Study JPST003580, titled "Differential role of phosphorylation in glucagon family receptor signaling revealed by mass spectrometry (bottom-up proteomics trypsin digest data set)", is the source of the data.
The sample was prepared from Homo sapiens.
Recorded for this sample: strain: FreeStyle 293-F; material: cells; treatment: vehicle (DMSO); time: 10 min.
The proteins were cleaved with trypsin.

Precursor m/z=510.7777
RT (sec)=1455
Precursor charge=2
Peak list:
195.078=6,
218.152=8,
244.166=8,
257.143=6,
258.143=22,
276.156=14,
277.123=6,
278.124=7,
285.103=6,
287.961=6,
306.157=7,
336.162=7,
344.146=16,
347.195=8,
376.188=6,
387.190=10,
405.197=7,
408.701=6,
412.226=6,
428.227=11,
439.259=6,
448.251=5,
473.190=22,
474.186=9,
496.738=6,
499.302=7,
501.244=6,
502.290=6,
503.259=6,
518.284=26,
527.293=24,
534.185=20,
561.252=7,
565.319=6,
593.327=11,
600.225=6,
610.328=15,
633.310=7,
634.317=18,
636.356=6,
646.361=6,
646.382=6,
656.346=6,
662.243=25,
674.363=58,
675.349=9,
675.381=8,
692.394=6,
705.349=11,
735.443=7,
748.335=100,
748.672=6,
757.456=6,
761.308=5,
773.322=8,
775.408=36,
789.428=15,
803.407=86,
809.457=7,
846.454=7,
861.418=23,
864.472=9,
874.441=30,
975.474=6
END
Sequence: (cam)-VRDVFEAK
P(correct): 75%
Annotation:
218.152  y2
347.195  y3
376.188  int VFE
428.227  b3
499.302  a4
527.293  b4
593.327  y5
656.346  b5-H2O
674.363  b5
775.408  a6
803.407  b6
846.454  y7-H2O
864.472  y7
874.441  b7